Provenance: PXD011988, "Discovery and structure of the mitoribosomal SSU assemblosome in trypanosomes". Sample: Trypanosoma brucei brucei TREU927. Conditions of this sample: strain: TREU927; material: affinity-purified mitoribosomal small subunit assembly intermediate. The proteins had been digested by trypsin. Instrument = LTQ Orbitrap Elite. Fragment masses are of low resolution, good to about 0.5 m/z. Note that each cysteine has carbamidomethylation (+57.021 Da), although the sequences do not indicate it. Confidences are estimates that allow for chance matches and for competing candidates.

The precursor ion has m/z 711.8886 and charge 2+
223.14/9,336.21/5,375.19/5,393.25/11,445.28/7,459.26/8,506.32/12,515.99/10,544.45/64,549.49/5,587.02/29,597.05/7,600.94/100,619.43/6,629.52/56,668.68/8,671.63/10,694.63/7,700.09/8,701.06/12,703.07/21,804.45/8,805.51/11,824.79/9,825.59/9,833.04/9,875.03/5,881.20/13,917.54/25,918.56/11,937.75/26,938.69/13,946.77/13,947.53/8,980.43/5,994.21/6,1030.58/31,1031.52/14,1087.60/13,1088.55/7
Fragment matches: 223.14 is y2, 336.21 is y3, 375.19 is y4-H2O, 393.25 is y4, 459.26 is b7++, 506.32 is y5, 515.99 is b8++, 544.45 is b9++, 597.05 is y10++, 600.94 is b10++, 619.43 is y6, 629.52 is b11++, 703.07 is precursor-H2O++, 804.45 is b6, 805.51 is y7, 917.54 is b7, 918.56 is b7 isotope, 1030.58 is b8, 1031.52 is b8 isotope, 1087.60 is b9, 1088.55 is b9 isotope
Match: MVLHHWLLGLGF
Confidence in the match: confident
PTMs: none
Monoisotopic mass: 1421.7642 Da
Precursor error: -1.1 ppm
Explained intensity: 68%
Bonds covered: 8 of 11
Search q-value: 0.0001
From protein: Uncharacterized protein (Tb05.27M3.100, Q57Z82)
Protein's organism: Trypanosoma brucei
Neutral mass: 1421.763 Da
Order not shown by the fragments: M1-V2, L3-H5